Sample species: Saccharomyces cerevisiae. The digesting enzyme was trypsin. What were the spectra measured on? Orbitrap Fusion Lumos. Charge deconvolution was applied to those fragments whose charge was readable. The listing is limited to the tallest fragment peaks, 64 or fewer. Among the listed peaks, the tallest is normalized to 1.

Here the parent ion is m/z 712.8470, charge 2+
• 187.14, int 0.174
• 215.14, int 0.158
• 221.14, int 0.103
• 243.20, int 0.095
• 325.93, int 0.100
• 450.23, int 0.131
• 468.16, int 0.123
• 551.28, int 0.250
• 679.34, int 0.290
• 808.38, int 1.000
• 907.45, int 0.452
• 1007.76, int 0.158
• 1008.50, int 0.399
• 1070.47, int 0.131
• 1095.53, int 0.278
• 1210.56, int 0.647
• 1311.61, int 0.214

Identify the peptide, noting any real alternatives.
LTDSTVEQTSSTR
Conf.: very high, 99%

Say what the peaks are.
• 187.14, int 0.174 a2+
• 215.14, int 0.158 b2+
• 221.14, int 0.103 n/a
• 243.20, int 0.095 n/a
• 325.93, int 0.100 n/a
• 450.23, int 0.131 y4+
• 468.16, int 0.123 n/a
• 551.28, int 0.250 y5+
• 679.34, int 0.290 y6+
• 808.38, int 1.000 y7+
• 907.45, int 0.452 y8+
• 1007.76, int 0.158 n/a
• 1008.50, int 0.399 y9+
• 1070.47, int 0.131 n/a
• 1095.53, int 0.278 y10+
• 1210.56, int 0.647 y11+
• 1311.61, int 0.214 y12+

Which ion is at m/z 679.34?
That's y6+ at m/z 679.34, in other words the last 6 residues (QTSSTR), charge 1+.

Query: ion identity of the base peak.
The ion at m/z 808.38 is y7+, corresponding to the last 7 residues (EQTSSTR), charge 1+.